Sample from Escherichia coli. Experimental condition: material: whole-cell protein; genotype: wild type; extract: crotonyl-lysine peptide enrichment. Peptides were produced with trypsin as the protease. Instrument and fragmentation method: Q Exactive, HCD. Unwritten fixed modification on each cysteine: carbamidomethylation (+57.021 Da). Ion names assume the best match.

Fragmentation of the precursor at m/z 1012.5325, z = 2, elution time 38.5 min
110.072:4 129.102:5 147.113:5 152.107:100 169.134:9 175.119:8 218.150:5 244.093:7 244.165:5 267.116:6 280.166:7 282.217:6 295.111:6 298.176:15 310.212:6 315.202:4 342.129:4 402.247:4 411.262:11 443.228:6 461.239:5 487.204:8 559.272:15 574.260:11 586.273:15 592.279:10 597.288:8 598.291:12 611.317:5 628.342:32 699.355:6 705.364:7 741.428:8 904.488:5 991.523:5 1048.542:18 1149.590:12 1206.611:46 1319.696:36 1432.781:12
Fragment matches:
mz,ion
175.119,y1
267.116,a2
280.166,int. TK(cr)-H2O
282.217,int. K(cr)I-CO
295.111,b2
298.176,int. TK(cr)
310.212,int. K(cr)I
402.247,y3
411.262,int. TK(cr)I
443.228,int. YTK(cr)-H2O
461.239,int. YTK(cr)
592.279,b4
611.317,y5-NH3
628.342,y5
705.364,b5
741.428,y6
904.488,y7
991.523,y8
1048.542,y9
1149.590,y10
1206.611,y11
1319.696,y12
1432.781,y13
Ranked matches:
1. MYTK(cr)IIGTGSYLPEQVR - almost certain
PTMs: crotonylation on K4
Molecular formula: C92H146N22O27S
Theoretical neutral mass: 2023.0448 Da
Mass error: +2.8 ppm
Share of listed intensity explained: 55%
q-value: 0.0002
Neutral mass: 2023.050 Da
Order not fixed by the main ion series: M1-Y2, T3-K4, P13-E14, Q15-V16